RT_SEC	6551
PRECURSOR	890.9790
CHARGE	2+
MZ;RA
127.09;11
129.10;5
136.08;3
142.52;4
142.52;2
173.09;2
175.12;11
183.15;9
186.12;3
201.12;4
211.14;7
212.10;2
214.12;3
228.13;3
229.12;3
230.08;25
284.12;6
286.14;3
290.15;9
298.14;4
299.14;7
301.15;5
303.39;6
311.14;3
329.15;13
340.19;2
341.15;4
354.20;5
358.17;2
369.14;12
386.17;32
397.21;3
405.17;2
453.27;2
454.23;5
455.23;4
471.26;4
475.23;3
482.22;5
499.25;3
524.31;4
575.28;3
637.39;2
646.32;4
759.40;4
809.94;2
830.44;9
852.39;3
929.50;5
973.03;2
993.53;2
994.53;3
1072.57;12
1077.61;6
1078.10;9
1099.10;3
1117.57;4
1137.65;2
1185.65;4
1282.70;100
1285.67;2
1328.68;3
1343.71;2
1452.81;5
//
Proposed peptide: DNVGIPIE[Methyl]VAIAAVDDR
Conf.: good
Modified residues: methylation on E8; Theoretical neutral mass: 1779.9367 Da; Mass error: +3.8 ppm; Observed mass: 1779.943 Da
Explained peaks: y1 at 175.12; int. IP-CO at 183.15; int. NV-CO at 186.12; int. IP at 211.14; int. NV at 214.12; b2 at 230.08; int. AVD at 286.14; y2 at 290.15; a3 at 301.15; b3-H2O at 311.14; b3 at 329.15; int. PIE[Methyl] at 354.20; a4 at 358.17; b4-NH3 at 369.14; b4 at 386.17; y3 at 405.17; int. PIE[Methyl]V at 453.27; a5 at 471.26; b5-NH3 at 482.22; b5 at 499.25; int. PIE[Methyl]VA at 524.31; y5 at 575.28; int. PIE[Methyl]VAI at 637.39; y6 at 646.32; y7 at 759.40; y8 at 830.44; y9 at 929.50; y10 at 1072.57; y11 at 1185.65; y12 at 1282.70; y14 at 1452.81

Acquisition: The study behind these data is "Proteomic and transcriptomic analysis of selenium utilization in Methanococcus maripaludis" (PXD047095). Taxon: Methanococcus maripaludis. The study asks which genes and proteins of the methanogenic archaeon Methanococcus maripaludis respond to selenium supply. Five replicate cultures grown with selenite (culture 0) were serially passaged eight times in selenium-free medium (cultures 1 to 8), and the proteome and transcriptome of selenium-adequate and selenium-depleted cells were compared. Selenium sources and putative transporter mutants were further tested with a reporter strain. Conditions of this sample: strain: JJ (DSM 2067); genome: CP026606; material: cells; medium: McSe medium. Digestion protease: trypsin. MS instrument: Q Exactive | fragmentation: HCD.